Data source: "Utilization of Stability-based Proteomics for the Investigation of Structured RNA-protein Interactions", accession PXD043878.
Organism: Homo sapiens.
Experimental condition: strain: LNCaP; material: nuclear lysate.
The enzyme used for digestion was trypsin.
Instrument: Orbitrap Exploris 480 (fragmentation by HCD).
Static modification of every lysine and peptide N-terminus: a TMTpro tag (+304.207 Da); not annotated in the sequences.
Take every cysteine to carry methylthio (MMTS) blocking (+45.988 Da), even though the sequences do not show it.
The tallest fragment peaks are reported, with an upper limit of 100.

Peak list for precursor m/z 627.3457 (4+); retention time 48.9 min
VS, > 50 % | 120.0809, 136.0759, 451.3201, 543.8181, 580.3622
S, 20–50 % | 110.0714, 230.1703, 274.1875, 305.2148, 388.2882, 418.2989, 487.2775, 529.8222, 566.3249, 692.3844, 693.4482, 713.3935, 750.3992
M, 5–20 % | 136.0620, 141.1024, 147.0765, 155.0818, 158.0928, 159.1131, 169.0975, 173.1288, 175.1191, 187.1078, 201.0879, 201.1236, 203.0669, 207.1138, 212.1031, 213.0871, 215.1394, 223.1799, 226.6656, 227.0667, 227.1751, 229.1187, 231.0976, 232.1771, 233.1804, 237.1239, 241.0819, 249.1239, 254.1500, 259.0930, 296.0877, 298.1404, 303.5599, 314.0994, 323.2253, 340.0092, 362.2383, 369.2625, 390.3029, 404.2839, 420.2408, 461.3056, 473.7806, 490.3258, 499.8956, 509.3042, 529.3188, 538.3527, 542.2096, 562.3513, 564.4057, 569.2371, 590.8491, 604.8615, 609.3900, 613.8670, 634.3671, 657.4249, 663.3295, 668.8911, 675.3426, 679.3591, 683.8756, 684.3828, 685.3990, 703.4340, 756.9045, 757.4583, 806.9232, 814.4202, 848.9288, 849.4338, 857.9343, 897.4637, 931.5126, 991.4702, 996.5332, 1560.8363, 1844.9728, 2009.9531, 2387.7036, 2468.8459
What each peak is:
- 451.32: y1 +K
- 580.36: y2 +E
- 693.45: y3 +L
- 369.26: b1++ +K
- 487.28: b3++ +CS
- 543.82: b4++ +L
- 692.38: b7++ +PAE
- 756.90: b8++ +E
- 814.42: b9++ +D
- 857.93: b10++ +S
- 562.35: y2-H2O
- 683.88: b7-NH3++
- 848.93: b10-H2O++
- 298.14: internal-PAE
- 542.21: internal-PAEED
- 305.21: whole tag
- 684.38: b7-NH3++ M+1
- 849.43: b10-H2O++ M+1
First choice: KCSLPAEEDSVLEK
Assignment confidence: very strong
Elemental formula: C90[13C]21H187N19[15N]6O34S2; Theoretical neutral mass: 2505.3640 Da; Precursor mass error: -4.1 ppm; From protein: Microtubule-associated protein 4 (MAP4, P27816); Location: 634-647; Taxon: Homo sapiens; Residues whose order the peaks leave open: C2-S3, P5-E7